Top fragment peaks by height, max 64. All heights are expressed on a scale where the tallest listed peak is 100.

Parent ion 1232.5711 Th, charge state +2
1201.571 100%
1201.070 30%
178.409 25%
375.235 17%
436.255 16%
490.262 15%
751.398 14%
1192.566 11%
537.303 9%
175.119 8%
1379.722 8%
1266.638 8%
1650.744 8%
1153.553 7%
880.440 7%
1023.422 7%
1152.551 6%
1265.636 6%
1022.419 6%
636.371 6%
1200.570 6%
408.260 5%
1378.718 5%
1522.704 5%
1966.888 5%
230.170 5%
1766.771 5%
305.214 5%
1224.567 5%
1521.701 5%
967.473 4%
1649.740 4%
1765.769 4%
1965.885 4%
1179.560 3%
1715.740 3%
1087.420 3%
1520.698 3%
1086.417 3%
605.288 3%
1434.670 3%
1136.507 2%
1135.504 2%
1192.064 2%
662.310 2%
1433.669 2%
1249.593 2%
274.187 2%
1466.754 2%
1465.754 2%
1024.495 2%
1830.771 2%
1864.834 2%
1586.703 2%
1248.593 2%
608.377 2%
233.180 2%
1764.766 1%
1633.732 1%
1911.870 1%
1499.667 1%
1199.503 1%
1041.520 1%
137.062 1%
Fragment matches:
- 375.24: y3
- 436.26: b1
- 490.26: y4
- 751.40: b4
- 537.30: b2
- 175.12: y1
- 1379.72: b10 isotope
- 1266.64: b9 isotope
- 1650.74: y15-CH4SO isotope
- 1153.55: b8 isotope
- 880.44: b5
- 1023.42: y9-CH4SO isotope
- 1152.55: b8
- 1265.64: b9
- 1022.42: y9-CH4SO
- 636.37: b3
- 1200.57: p-CH4SO++
- 408.26: a1
- 1378.72: b10
- 1522.70: y14-CH4SO 2nd isotope
- 305.21: whole tag
- 1521.70: y14-CH4SO isotope
- 967.47: b6
- 1649.74: y15-CH4SO
- 1087.42: y9 isotope
- 1520.70: y14-CH4SO
- 1086.42: y9
- 605.29: y5
- 1434.67: y13-CH4SO isotope
- 1136.51: y10-CH4SO isotope
- 1135.50: y10-CH4SO
- 1433.67: y13-CH4SO
- 1249.59: y11-CH4SO isotope
- 274.19: y2
- 1466.75: b11 isotope
- 1465.75: b11
- 1024.50: b7
- 1248.59: y11-CH4SO
- 608.38: a3
- 1764.77: y16-CH4SO
- 1199.50: y10
Potential peptides:
  [TMTpro]-MTVDESGQLISC[Carbamidomethyl]SM[Oxidation]DDTVR, 0.99
Mods: a TMTpro tag on the N-terminus, carbamidomethylation on C12 and oxidation on M14
Calculated monoisotopic mass: 2463.1252 Da
Explained intensity: 51%
Cleavages seen: 16 of 18
Protein's organism: Homo sapiens
Precursor neutral mass: 2463.128 Da
Order taken from the database: C12-M14

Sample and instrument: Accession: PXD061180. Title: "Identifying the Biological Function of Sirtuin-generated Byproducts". The biological material was derived from Homo sapiens. Sample details: strain: HCT116; material: cell lysate; extract: soluble fraction after 48-58 °C heat gradient; multiplexed treatments: water control, O-acetyl-ADP-ribose, ADP-ribose, nicotinamide, NAD, AMP (1 mM each). The proteins were cleaved with trypsin. Tandem mass spectra were obtained on Orbitrap Fusion Lumos by means of HCD fragmentation.